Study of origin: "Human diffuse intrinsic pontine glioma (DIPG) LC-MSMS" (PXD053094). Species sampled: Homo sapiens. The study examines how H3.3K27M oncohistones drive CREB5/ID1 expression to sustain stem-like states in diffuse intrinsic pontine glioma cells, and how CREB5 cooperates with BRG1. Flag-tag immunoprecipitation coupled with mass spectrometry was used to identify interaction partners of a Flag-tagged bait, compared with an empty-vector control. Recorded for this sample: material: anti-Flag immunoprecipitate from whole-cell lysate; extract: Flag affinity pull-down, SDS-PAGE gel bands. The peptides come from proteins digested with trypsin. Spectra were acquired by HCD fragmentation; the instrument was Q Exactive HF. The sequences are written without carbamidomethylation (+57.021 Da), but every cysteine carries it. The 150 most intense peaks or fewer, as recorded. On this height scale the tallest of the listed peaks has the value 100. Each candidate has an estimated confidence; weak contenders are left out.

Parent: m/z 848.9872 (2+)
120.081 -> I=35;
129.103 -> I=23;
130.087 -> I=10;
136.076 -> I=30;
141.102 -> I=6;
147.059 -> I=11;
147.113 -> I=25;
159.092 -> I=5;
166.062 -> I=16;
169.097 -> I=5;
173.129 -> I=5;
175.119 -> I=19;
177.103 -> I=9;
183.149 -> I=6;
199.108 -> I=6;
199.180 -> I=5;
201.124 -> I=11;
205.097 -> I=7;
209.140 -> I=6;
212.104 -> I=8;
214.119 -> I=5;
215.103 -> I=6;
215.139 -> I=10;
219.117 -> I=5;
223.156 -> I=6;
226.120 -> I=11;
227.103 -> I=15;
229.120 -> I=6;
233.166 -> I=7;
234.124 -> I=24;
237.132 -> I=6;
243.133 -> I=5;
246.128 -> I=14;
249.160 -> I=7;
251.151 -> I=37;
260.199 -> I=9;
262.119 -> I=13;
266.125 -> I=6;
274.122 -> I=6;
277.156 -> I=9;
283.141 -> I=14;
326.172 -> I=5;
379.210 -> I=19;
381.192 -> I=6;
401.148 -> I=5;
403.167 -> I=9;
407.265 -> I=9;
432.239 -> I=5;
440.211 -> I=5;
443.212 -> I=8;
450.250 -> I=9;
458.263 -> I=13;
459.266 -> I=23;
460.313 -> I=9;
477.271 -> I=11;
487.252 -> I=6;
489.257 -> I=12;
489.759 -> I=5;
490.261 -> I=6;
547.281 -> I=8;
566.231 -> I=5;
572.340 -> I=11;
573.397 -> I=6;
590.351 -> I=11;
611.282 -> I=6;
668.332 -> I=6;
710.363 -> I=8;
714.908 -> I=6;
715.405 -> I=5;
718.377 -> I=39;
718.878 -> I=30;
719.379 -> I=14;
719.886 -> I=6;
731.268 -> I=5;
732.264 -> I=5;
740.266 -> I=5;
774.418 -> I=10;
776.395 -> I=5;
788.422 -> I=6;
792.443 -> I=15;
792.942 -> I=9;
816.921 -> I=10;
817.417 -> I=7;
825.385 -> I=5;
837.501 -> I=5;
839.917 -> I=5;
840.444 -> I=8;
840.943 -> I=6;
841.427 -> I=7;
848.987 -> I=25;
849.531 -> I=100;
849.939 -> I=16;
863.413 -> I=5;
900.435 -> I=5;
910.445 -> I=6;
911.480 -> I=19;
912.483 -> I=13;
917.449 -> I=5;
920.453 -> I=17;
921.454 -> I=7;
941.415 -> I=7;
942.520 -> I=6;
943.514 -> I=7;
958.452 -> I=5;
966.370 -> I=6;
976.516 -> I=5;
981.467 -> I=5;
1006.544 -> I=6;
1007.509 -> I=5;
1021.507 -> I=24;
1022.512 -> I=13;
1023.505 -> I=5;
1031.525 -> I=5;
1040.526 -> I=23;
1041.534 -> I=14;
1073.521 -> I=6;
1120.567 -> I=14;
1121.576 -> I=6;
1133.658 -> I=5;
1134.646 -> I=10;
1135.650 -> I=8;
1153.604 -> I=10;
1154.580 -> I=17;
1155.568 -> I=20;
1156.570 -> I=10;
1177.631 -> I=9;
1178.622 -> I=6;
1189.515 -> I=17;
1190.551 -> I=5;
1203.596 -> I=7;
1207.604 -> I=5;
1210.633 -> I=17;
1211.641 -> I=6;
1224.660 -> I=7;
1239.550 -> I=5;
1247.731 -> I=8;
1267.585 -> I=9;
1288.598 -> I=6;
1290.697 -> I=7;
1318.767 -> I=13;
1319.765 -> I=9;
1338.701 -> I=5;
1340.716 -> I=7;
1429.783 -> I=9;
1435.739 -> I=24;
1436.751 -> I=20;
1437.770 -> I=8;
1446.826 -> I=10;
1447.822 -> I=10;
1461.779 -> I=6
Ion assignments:
| m/z | ion |
|---|---|
| 147.11 | y1 +K |
| 260.20 | y2 +I |
| 407.27 | y3 +F |
| 1006.54 | y8 |
| 1134.65 | y9 +K |
| 1247.73 | y10 +L |
| 1318.77 | y11 +A |
| 1446.83 | y12 +Q |
| 792.44 | y13++ +H |
| 251.15 | b2 +IH |
| 379.21 | b3 +Q |
| 450.25 | b4 +A |
| 1290.70 | b11 |
| 129.10 | y1-H2O |
| 130.09 | y1-NH3 |
| 1429.78 | y12-NH3 |
| 714.91 | y12-H2O++ |
| 432.24 | b4-H2O |
| 572.34 | b10-H2O++ |
| 223.16 | a2 |
| 848.99 | precursor++ |
| 120.08 | imm. F |
| 715.41 | y12-H2O++ M+1 |
| 792.94 | y13++ M+1 |
| 1135.65 | y9 M+1 |
| 1319.77 | y11 M+1 |
| 1447.82 | y12 M+1 |
Peptide: IHQALKEDILEFIK
Estimated confidence: very high, 99%
Mods: none; Calculated monoisotopic mass: 1695.9560 Da; Precursor error: +2.3 ppm; Bond coverage: 9 of 13; Protein: Cullin-5 (CUL5, Q93034); Species: Homo sapiens